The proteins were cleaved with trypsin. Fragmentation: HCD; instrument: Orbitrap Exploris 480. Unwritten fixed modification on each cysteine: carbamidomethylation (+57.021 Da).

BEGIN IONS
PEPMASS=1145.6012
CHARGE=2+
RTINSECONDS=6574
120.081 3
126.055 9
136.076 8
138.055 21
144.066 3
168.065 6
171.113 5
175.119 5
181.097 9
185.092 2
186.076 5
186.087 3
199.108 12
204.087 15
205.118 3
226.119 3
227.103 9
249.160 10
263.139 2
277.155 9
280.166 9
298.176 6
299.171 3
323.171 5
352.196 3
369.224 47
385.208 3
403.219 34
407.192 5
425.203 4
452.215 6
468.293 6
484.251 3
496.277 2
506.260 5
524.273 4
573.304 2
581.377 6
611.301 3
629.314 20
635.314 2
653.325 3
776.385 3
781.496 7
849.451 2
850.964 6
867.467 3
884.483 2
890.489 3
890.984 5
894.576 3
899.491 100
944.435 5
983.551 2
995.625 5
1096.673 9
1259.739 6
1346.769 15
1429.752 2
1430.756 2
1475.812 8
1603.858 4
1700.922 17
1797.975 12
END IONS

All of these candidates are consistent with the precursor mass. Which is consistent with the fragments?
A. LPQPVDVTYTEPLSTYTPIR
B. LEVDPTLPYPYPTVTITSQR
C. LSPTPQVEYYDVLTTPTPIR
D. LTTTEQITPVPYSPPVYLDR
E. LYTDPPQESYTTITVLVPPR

LYTDPPQESYTTITVLVPPR, option E.

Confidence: 0.99
Interpreted peaks:
- 136.08: imm. Y
- 175.12: y1
- 226.12: int PQ
- 249.16: a2
- 277.16: b2
- 323.17: int PPQ
- 352.20: y3-NH3
- 369.22: y3
- 452.22: int PPQE
- 468.29: y4
- 581.38: y5
- 781.50: y7
- 850.96: y15²⁺
- 890.49: y16-H2O²⁺
- 890.98: y16-NH3²⁺
- 894.58: y8
- 899.49: y16²⁺
- 944.44: b8
- 995.63: y9
- 1096.67: y10
- 1259.74: y11
- 1346.77: y12
- 1475.81: y13
- 1603.86: y14
- 1700.92: y15
- 1797.98: y16